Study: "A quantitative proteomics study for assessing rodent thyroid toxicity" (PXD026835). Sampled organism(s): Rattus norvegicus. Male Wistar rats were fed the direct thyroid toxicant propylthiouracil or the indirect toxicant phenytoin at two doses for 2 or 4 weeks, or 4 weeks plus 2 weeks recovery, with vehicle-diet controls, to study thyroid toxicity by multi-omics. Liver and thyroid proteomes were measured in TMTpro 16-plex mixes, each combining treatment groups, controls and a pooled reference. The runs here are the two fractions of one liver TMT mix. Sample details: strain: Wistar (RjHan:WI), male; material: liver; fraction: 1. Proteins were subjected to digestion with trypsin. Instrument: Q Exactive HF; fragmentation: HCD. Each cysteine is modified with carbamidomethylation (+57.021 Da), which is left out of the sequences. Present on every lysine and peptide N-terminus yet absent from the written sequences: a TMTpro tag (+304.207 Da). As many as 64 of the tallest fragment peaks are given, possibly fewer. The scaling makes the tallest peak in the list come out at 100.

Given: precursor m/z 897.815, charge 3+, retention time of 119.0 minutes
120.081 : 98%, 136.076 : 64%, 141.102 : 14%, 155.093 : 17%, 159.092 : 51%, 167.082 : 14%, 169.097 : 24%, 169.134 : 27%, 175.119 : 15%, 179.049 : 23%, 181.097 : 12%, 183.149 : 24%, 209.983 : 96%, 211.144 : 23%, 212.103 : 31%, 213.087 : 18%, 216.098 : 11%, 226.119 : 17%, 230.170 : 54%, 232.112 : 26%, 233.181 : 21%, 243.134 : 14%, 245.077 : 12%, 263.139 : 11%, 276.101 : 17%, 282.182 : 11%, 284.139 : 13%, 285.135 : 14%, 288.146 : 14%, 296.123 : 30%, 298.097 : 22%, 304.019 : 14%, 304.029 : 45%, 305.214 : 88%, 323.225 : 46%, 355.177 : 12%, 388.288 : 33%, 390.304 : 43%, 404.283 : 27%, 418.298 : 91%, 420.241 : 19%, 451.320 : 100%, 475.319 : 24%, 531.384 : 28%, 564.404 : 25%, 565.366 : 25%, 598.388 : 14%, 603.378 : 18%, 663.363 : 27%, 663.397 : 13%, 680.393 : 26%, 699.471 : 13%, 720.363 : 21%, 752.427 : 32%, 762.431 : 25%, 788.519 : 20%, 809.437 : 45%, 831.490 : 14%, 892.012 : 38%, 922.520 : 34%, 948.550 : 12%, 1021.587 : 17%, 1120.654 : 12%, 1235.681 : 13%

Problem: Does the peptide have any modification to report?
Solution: No, none.

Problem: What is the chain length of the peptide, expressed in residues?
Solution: Its length is 17 residues.

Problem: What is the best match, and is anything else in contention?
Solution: LFDELVVDKDLFHCVSF, firm, 99%

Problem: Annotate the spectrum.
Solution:
  120.081 imm F
  305.214 intact tag
  390.304 a(1)+
  418.298 b(1)+
  565.366 b(2)+
  663.363 int. DKD
  680.393 b(3)+
  720.363 y(9)-NH3++
  762.431 int. VDKD
  809.437 b(4)+
  892.012 b(10)++
  922.520 b(5)+
  948.550 b(11)++
  1021.587 b(6)+
  1120.654 b(7)+
  1235.681 b(8)+

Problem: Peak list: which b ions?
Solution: b1, b2, b3, b4, b5, b6, b7, b8, b10 and b11.

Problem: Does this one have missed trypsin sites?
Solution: Cleavage was missed after K9, for a total of 1.

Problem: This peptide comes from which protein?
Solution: Alpha-1-inhibitor 3 (A1i3, P14046), residues 73 to 89; it is shared, with other genes numbering 1.